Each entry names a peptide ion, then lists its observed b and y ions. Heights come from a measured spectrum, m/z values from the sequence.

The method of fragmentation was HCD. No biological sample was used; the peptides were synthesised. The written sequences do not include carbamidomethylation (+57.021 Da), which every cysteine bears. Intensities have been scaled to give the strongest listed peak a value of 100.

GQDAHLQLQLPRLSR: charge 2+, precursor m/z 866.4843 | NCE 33
(175.119, 16) "y(1)"
(301.114, 3) "b(3)"
(375.235, 3) "y(3)"
(509.210, 14) "b(5)"
(612.383, 3) "y(10)²⁺"
(622.294, 14) "b(6)"
(628.389, 5) "y(5)"
(679.370, 3) "b(12)²⁺"
(680.912, 7) "y(11)²⁺"
(716.431, 100) "y(12)²⁺"
(741.473, 4) "y(6)"
(750.353, 6) "b(7)"
(773.944, 7) "y(13)²⁺"
(863.437, 6) "b(8)"
(869.532, 4) "y(7)"
(982.616, 4) "y(8)"
(991.496, 6) "b(9)"
(1104.580, 6) "b(10)"
(1110.674, 6) "y(9)"
(1201.632, 3) "b(11)"
(1223.758, 4) "y(10)"
(1360.817, 3) "y(11)"

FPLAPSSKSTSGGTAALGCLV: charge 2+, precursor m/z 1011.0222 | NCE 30
(118.086, 1) "y(1)"
(231.170, 22) "y(2)"
(245.128, 35) "b(2)"
(358.213, 44) "b(3)"
(391.201, 17) "y(3)"
(429.250, 100) "b(4)"
(448.222, 7) "y(4)"
(526.302, 4) "b(5)"
(561.307, 15) "y(5)"
(613.334, 5) "b(6)"
(632.344, 9) "y(6)"
(659.836, 3) "b(14)²⁺"
(695.354, 8) "b(15)²⁺"
(700.366, 6) "b(7)"
(703.381, 4) "y(7)"
(730.873, 30) "b(16)²⁺"
(787.415, 16) "b(17)²⁺"
(796.901, 5) "y(17)²⁺"
(815.925, 7) "b(18)²⁺"
(828.461, 6) "b(8)"
(832.420, 4) "y(18)²⁺"
(895.941, 8) "b(19)²⁺"
(915.493, 3) "b(9)"
(918.471, 2) "y(10)"
(937.488, 3) "y(20)²⁺"
(952.483, 4) "b(20)²⁺"
(1016.541, 5) "b(10)"
(1103.573, 11) "b(11)"
(1160.595, 4) "b(12)"
(1217.616, 7) "b(13)"
(1318.664, 8) "b(14)"
(1389.701, 12) "b(15)"
(1408.710, 3) "y(15)"
(1460.738, 18) "b(16)"
(1573.822, 10) "b(17)"
(1592.795, 26) "y(17)"
(1630.844, 5) "b(18)"
(1663.832, 4) "y(18)"

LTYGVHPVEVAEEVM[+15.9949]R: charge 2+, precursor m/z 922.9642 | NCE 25
(175.119, 4) "y(1)"
(215.139, 1) "b(2)"
(435.224, 7) "b(4)"
(534.292, 10) "b(5)"
(550.265, 3) "y(4)"
(587.792, 3) "y(10)²⁺"
(656.322, 49) "y(11)²⁺"
(671.351, 72) "b(6)"
(679.308, 2) "y(5)"
(705.856, 3) "y(12)²⁺"
(734.367, 19) "y(13)²⁺"
(750.345, 6) "y(6)"
(768.404, 2) "b(7)"
(815.898, 35) "y(14)²⁺"
(849.413, 8) "y(7)"
(866.422, 10) "y(15)²⁺"
(867.472, 5) "b(8)"
(978.456, 6) "y(8)"
(996.515, 6) "b(9)"
(1077.525, 4) "y(9)"
(1095.583, 5) "b(10)"
(1166.620, 2) "b(11)"
(1174.577, 100) "y(10)"
(1295.663, 4) "b(12)"
(1311.636, 29) "y(11)"
(1424.706, 6) "b(13)"
(1467.726, 2) "y(13)"
(1523.774, 2) "b(14)"

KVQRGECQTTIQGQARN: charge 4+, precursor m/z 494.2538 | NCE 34
(133.061, 4) "y(1)"
(273.143, 1) "y(5)²⁺"
(289.162, 8) "y(2)"
(337.172, 3) "y(6)²⁺"
(360.199, 20) "y(3)"
(429.716, 7) "b(7)²⁺"
(488.258, 13) "y(4)"
(493.745, 18) "b(8)²⁺"
(512.330, 1) "b(4)"
(544.269, 21) "b(9)²⁺"
(545.279, 100) "y(5)"
(558.791, 3) "y(10)²⁺"
(594.793, 46) "b(10)²⁺"
(651.335, 9) "b(11)²⁺"
(673.338, 56) "y(6)"
(698.394, 3) "b(6)"
(786.422, 6) "y(7)"
(986.484, 2) "b(8)"

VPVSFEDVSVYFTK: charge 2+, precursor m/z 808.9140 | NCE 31
(147.113, 12) "y(1)"
(197.128, 100) "b(2)"
(248.160, 24) "y(2)"
(296.197, 14) "b(3)"
(383.229, 10) "b(4)"
(395.229, 23) "y(3)"
(530.297, 2) "b(5)"
(558.292, 36) "y(4)"
(657.361, 9) "y(5)"
(659.340, 4) "b(6)"
(744.393, 23) "y(6)"
(759.380, 31) "y(13)²⁺"
(774.367, 11) "b(7)"
(843.461, 15) "y(7)"
(873.435, 3) "b(8)"
(958.488, 19) "y(8)"
(960.467, 4) "b(9)"
(1059.536, 3) "b(10)"
(1087.531, 26) "y(9)"
(1222.599, 1) "b(11)"
(1234.599, 20) "y(10)"
(1321.631, 73) "y(11)"
(1420.699, 23) "y(12)"
(1517.752, 3) "y(13)"

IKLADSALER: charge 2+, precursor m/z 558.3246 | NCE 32
(175.119, 7) "y(1)"
(242.186, 22) "b(2)"
(304.162, 1) "y(2)"
(355.270, 10) "b(3)"
(417.246, 1) "y(3)"
(426.307, 2) "b(4)"
(437.735, 1) "y(8)²⁺"
(471.269, 1) "b(9)²⁺"
(488.283, 3) "y(4)"
(501.783, 39) "y(9)²⁺"
(541.334, 2) "b(5)"
(575.315, 19) "y(5)"
(690.342, 16) "y(6)"
(761.379, 46) "y(7)"
(874.463, 100) "y(8)"
(941.530, 1) "b(9)"
(1002.558, 3) "y(9)"

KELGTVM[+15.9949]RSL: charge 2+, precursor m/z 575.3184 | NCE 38
(132.102, 4) "y(1)"
(219.134, 6) "y(2)"
(258.145, 42) "b(2)"
(311.173, 2) "y(5)²⁺"
(371.229, 33) "b(3)"
(375.235, 17) "y(3)"
(428.250, 6) "b(4)"
(466.255, 4) "b(8)²⁺"
(522.270, 19) "y(4)"
(529.298, 4) "b(5)"
(621.339, 17) "y(5)"
(628.366, 4) "b(6)"
(722.387, 18) "y(6)"
(779.408, 100) "y(7)"
(892.492, 99) "y(8)"
(1021.535, 50) "y(9)"

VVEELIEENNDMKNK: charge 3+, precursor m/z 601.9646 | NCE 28
(147.113, 18) "y(1)"
(199.144, 30) "b(2)"
(261.156, 5) "y(2)"
(389.251, 3) "y(3)"
(496.727, 4) "y(8)²⁺"
(520.291, 3) "y(4)"
(561.248, 12) "y(9)²⁺"
(617.790, 24) "y(10)²⁺"
(635.318, 3) "y(5)"
(674.332, 16) "y(11)²⁺"
(738.854, 22) "y(12)²⁺"
(749.361, 4) "y(6)"
(803.375, 100) "y(13)²⁺"
(852.909, 35) "y(14)²⁺"
(863.404, 9) "y(7)"
(992.447, 17) "y(8)"
(1121.489, 26) "y(9)"
(1234.573, 11) "y(10)"
(1347.657, 3) "y(11)"

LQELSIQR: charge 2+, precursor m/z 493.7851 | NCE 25
(175.119, 4) "y(1)"
(242.150, 50) "b(2)"
(252.150, 1) "y(4)²⁺"
(303.178, 6) "y(2)"
(308.692, 1) "y(5)²⁺"
(371.193, 16) "b(3)"
(416.262, 5) "y(3)"
(437.243, 9) "y(7)²⁺"
(484.277, 3) "b(4)"
(503.294, 26) "y(4)"
(571.309, 1) "b(5)"
(616.378, 26) "y(5)"
(684.393, 1) "b(6)"
(745.420, 100) "y(6)"
(812.451, 1) "b(7)"
(873.479, 5) "y(7)"

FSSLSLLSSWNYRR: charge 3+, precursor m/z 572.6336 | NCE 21
(175.119, 1) "y(1)"
(235.108, 19) "b(2)"
(322.140, 2) "b(3)"
(435.224, 1) "b(4)"
(484.738, 5) "y(7)²⁺"
(541.281, 7) "y(8)²⁺"
(597.823, 9) "y(9)²⁺"
(641.339, 35) "y(10)²⁺"
(697.881, 14) "y(11)²⁺"
(741.397, 100) "y(12)²⁺"
(784.913, 52) "y(13)²⁺"

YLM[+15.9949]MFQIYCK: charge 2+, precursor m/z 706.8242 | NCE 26
(147.113, 15) "y(1)"
(277.155, 40) "b(2)"
(307.143, 36) "y(2)"
(424.190, 55) "b(3)"
(470.207, 51) "y(3)"
(555.231, 9) "b(4)"
(568.750, 53) "y(8)²⁺"
(583.291, 31) "y(4)"
(625.293, 27) "y(9)²⁺"
(702.299, 9) "b(5)"
(711.349, 34) "y(5)"
(830.358, 12) "b(6)"
(858.418, 63) "y(6)"
(943.442, 11) "b(7)"
(989.458, 94) "y(7)"
(1106.505, 4) "b(8)"
(1136.494, 100) "y(8)"
(1249.578, 7) "y(9)"

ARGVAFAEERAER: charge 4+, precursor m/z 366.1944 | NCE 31
(175.119, 14) "y(1)"
(228.146, 4) "b(2)"
(266.154, 8) "y(4)²⁺"
(285.167, 8) "b(3)"
(287.479, 1) "y(7)³⁺"
(304.162, 2) "y(2)"
(330.675, 29) "y(5)²⁺"
(336.502, 1) "y(8)³⁺"
(375.199, 6) "y(3)"
(384.235, 26) "b(4)"
(395.196, 25) "y(6)²⁺"
(430.715, 100) "y(7)²⁺"
(455.272, 37) "b(5)"
(464.244, 1) "y(12)³⁺"
(504.249, 49) "y(8)²⁺"
(531.300, 1) "y(4)"
(539.767, 12) "y(9)²⁺"
(602.341, 5) "b(6)"
(644.326, 1) "b(12)²⁺"
(673.378, 1) "b(7)"
(789.385, 1) "y(6)"
(860.422, 1) "y(7)"

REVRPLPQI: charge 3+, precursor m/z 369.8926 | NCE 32
(132.102, 10) "y(1)"
(260.160, 1) "y(2)"
(271.164, 8) "b(4)²⁺"
(286.151, 2) "b(2)"
(319.690, 14) "b(5)²⁺"
(357.213, 1) "y(3)"
(362.229, 100) "y(6)²⁺"
(376.232, 92) "b(6)²⁺"
(385.219, 1) "b(3)"
(424.759, 9) "b(7)²⁺"
(488.788, 19) "b(8)²⁺"
(541.320, 1) "b(4)"
(638.373, 1) "b(5)"
(848.510, 1) "b(7)"